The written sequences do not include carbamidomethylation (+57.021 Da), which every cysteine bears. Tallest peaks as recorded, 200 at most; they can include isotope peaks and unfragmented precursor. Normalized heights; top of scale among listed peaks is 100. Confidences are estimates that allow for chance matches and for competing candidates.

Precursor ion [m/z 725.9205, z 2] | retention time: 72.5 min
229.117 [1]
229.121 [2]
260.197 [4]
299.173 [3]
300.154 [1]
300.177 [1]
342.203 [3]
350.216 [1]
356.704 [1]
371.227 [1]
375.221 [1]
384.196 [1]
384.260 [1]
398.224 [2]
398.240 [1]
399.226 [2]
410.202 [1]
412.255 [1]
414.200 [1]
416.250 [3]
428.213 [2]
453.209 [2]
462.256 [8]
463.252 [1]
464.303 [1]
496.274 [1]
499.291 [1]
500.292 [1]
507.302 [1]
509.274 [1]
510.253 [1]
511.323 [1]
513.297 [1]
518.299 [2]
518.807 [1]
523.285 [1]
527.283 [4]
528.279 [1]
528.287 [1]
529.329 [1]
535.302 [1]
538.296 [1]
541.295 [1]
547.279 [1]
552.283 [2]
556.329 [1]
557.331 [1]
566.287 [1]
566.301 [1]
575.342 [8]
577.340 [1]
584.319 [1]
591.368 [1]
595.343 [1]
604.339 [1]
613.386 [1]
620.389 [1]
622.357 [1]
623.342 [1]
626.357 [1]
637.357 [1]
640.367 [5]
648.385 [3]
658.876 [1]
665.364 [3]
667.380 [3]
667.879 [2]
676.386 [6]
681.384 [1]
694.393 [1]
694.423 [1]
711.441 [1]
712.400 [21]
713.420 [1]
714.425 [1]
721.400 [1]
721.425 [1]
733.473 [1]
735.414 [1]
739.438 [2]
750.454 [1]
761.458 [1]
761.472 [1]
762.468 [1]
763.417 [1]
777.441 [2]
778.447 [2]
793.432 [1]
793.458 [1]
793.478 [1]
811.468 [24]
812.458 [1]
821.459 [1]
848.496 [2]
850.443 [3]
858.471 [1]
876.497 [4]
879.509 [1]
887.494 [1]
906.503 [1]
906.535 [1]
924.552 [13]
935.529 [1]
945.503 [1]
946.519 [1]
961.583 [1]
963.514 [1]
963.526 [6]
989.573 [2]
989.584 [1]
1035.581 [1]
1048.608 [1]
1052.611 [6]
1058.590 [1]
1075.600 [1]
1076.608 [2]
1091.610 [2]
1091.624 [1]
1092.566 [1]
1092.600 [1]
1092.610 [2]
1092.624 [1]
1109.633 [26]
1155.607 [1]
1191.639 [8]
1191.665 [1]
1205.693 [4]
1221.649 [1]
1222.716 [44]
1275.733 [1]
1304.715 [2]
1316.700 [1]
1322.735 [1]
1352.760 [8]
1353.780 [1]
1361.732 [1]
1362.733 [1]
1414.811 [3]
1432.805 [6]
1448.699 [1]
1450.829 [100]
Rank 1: VELGQIVHLSDLK, secure, 99%
Modified residues: none; Molecular formula: C65H111N17O20; Calculated monoisotopic mass: 1449.8191 Da; Bond coverage: 12 of 12; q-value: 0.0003
Annotated peaks: 229.12 DL internal | 229.12 b(2) | 260.20 y(2) | 299.17 LGQ internal | 300.15 ELG internal | 300.18 LGQ internal M+1 | 342.20 b(3) | 356.70 y(6)²⁺ | 375.22 y(3) | 398.24 GQIV internal | 412.26 LGQI internal | 428.21 ELGQ internal | 453.21 HLSD internal | 462.26 y(4) | 499.29 a(5) | 500.29 a(5) M+1 | 509.27 b(5)-H2O | 510.25 b(5)-NH3 | 518.30 y(9)-NH3²⁺ | 527.28 b(5) | 528.29 b(5) M+1 | 575.34 y(5) | 622.36 b(6)-H2O | 623.34 b(6)-NH3 | 640.37 b(6) | 667.38 y(12)-H2O²⁺ | 667.88 y(12)-H2O²⁺ M+1 | 676.39 y(12)²⁺ | 694.39 y(6)-H2O | 711.44 a(7) | 712.40 y(6) | 721.43 b(7)-H2O | 739.44 b(7) | 793.46 y(7)-H2O | 811.47 y(7) | 848.50 a(8) | 876.50 b(8) | 906.54 y(8)-H2O | 924.55 y(8) | 961.58 a(9) | 989.57 b(9) | 1035.58 y(9)-NH3 | 1052.61 y(9) | 1076.61 b(10) | 1091.62 y(10)-H2O | 1109.63 y(10) | 1191.64 b(11) | 1205.69 y(11)-NH3 | 1222.72 y(11) | 1304.72 b(12) | 1450.83 parent

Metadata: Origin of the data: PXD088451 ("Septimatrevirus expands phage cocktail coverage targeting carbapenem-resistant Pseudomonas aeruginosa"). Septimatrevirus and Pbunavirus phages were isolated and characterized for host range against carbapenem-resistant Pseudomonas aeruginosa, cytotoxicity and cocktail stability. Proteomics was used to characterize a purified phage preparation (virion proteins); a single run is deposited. The proteins had been digested by trypsin. Spectrometer: timsTOF HT.